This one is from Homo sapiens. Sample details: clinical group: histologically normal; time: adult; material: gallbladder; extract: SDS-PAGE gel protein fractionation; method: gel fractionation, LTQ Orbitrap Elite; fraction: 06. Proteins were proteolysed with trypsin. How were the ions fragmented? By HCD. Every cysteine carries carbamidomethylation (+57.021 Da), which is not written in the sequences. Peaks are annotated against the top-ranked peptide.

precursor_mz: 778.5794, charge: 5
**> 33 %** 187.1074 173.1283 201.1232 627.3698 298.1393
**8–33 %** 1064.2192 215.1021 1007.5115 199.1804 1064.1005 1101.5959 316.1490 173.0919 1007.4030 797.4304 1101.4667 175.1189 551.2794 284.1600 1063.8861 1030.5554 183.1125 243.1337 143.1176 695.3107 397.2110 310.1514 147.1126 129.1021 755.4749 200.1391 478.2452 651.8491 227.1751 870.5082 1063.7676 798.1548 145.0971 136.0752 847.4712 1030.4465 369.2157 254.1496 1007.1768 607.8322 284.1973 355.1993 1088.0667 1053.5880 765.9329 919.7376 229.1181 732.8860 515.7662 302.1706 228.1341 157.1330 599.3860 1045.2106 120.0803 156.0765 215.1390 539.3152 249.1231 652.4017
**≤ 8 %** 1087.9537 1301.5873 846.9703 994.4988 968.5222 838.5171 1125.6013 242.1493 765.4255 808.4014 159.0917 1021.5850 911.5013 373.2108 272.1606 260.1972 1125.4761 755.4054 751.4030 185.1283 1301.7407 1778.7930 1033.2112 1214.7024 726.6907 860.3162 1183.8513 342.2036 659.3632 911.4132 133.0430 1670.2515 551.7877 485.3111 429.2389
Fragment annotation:
  120.0803 Imm-F
  133.0430 Imm-C(cam)
  136.0752 Imm-Y
  175.1189 y1
  187.1074 a2
  215.1021 b2
  228.1341 internal-GIG
  242.1493 internal-AIG
  254.1496 internal-VTA-H2O
  272.1606 internal-VTA
  284.1600 internal-TVT-H2O
  284.1973 internal-IGI
  298.1393 b3-H2O
  302.1706 internal-TVT
  316.1490 b3
  373.2108 internal-TVTA
  397.2110 b4-H2O
  515.7662 y8(2+)
  551.2794 y9(2+)
  627.3698 y5
  870.5082 b9
Interpretation: DVTVTAIGIGDMFHEKHESENLYSIACDKPQQVR via the M+1 peak, 0.55; alternatively something else, 0.45
Measured neutral mass: 3887.861 Da (M+1 peak)